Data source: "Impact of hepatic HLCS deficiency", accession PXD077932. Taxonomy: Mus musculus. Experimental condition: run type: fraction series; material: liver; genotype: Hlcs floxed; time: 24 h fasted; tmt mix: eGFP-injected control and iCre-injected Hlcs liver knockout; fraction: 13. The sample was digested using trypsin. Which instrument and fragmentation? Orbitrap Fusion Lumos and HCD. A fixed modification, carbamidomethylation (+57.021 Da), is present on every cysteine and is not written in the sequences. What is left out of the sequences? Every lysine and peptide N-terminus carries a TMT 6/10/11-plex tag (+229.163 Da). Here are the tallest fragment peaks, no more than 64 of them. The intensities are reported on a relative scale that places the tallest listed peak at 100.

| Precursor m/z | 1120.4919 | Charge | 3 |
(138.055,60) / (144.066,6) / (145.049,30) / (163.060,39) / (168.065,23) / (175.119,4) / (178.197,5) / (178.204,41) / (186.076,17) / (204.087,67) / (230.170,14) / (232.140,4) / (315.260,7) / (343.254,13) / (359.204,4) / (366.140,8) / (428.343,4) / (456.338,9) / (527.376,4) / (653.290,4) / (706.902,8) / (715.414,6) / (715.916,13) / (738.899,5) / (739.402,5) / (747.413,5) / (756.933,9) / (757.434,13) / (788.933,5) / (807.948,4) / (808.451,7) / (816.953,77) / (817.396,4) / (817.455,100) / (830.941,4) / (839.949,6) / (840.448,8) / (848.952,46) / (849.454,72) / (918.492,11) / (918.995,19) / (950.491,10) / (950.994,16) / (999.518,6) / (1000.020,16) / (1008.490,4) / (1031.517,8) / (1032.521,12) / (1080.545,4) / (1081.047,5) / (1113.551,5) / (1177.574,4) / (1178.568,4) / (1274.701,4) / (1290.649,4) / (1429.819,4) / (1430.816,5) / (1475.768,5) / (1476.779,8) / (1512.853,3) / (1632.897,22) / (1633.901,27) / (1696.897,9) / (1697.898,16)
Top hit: LIASN[Glycan:HexNAc2Hex9]ITETM[Oxidation]R with an M+1 precursor
Confidence: fairly confident
Molecular formula: C130[13C]4H229N18[15N]O76S | Theoretical neutral mass: 3357.4464 Da | Intensity explained: 43% | Bonds covered: 5 of 10 | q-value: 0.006 | Protein match: NPC intracellular cholesterol transporter 1 (Npc1, O35604) | Position in protein: 1059-1069
Assigned peaks: {"175.119": "y1", "653.290": "y5", "343.254": "b1", "456.338": "b2", "527.376": "b3", "359.204": "y3-CH4SO", "315.260": "a1", "428.343": "a2", "138.055": "ox HexNAc fragment", "144.066": "ox HexNAc fragment", "168.065": "ox HexNAc-2H2O", "186.076": "ox HexNAc-H2O", "204.087": "ox HexNAc", "366.140": "ox HexHexNAc", "747.413": "Y0++", "848.952": "Y1++", "950.491": "Y2++", "1031.517": "Y3++", "1696.897": "Y1", "230.170": "cleaved tag", "849.454": "Y1++ isotope", "950.994": "Y2++ isotope", "1697.898": "Y1 isotope"}